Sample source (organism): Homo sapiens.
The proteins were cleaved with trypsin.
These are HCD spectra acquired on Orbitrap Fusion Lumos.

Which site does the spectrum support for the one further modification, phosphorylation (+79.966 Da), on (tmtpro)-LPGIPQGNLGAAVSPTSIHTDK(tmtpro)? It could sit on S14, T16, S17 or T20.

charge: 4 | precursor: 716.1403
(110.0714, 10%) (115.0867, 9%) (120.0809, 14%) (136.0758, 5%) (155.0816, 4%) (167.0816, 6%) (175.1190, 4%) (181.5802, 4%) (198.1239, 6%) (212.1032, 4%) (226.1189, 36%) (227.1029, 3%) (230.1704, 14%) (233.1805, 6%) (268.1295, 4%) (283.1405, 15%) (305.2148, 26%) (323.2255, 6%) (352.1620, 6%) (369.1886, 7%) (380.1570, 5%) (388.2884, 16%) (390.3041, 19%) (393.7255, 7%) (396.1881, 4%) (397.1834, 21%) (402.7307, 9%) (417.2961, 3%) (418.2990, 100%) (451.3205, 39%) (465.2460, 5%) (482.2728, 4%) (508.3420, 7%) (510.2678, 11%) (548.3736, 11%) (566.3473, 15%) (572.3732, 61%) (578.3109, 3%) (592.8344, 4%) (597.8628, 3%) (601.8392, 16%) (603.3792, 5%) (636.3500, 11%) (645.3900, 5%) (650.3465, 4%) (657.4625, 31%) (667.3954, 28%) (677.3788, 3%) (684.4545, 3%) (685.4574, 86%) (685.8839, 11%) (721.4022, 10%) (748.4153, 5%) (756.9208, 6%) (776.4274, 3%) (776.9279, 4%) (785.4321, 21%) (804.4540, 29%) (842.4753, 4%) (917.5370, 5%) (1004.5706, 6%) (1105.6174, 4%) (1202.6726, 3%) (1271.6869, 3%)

The position is S14, as in (tmtpro)-LPGIPQGNLGAAVS(ph)PTSIHTDK(tmtpro). The signal assigned to y8++ at 601.8392, y7 at 1105.6174 and y8 at 1202.6726 is compatible with S14 and not with T16. Checked against y8++ at 601.8392, y6 at 1004.5706 and y7 at 1105.6174: S14 fits, no fit for S17. It is S14, and not T20, that fits y8++ at 601.8392, y3 at 667.3954 and y4 at 804.4540.

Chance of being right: 99%
Matched peaks: y1 +K(tmtpro) = 451.3205, y2 +D = 566.3473, y3 +T = 667.3954, y4 +H = 804.4540, y4++ = 402.7307, y5 +I = 917.5370, y6 +S = 1004.5706, y7 +T = 1105.6174, y8 +P = 1202.6726, y8++ = 601.8392, b1 +(tmtpro)-L = 418.2990, b3 +PG = 572.3732, b4 +I = 685.4574, y4-H2O++ = 393.7255, y8-H2O++ = 592.8344, y9-H3PO4 = 1271.6869, y9-H3PO4++ = 636.3500, y10-H3PO4++ = 685.8839, y11-H3PO4++ = 721.4022, y12-H3PO4++ = 756.9208, y13-H3PO4++ = 785.4321, a1 = 390.3041, a4 = 657.4625, int PG = 155.0816, int PQ-CO = 198.1239, int PQ = 226.1189, int PQG = 283.1405, int PQGN = 397.1834, int PQGNL = 510.2678, imm H = 110.0714, intact tag = 305.2148